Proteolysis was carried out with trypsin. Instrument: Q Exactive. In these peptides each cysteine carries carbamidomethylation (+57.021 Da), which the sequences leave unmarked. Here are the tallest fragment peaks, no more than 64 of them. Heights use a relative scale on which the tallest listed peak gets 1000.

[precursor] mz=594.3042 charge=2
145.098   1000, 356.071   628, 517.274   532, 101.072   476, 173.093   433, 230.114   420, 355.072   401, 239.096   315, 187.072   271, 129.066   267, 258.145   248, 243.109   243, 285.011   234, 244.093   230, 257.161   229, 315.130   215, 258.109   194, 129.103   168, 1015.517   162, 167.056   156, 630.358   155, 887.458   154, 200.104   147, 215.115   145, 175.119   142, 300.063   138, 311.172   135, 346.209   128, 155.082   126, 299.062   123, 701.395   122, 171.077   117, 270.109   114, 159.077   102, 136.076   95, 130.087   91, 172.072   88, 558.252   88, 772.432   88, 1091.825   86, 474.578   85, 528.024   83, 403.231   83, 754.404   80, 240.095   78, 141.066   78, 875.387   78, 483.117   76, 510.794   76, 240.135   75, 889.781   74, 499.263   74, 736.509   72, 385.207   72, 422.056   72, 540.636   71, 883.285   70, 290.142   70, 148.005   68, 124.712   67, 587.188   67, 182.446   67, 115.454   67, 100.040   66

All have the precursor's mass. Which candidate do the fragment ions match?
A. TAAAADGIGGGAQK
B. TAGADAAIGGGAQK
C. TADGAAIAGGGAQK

B; TAGADAAIGGGAQK. Matching b and y ions: 7 for A, 11 for B and 7 for C.

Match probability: 0.99
Peak identities:
101.07  immonium Q
129.10  y1-H2O
130.09  y1-NH3
145.10  a2
155.08  b2-H2O
172.07  int. GGG
173.09  b2
200.10  int. AGA
230.11  b3
243.11  int. GGGA
244.09  int. GAD
257.16  y2-H2O
258.11  int. ADA
258.15  y2-NH3
315.13  int. AGAD
346.21  y3
403.23  y4
517.27  y6
558.25  b7
630.36  y7
701.40  y8
772.43  y9
887.46  y10
1015.52  y12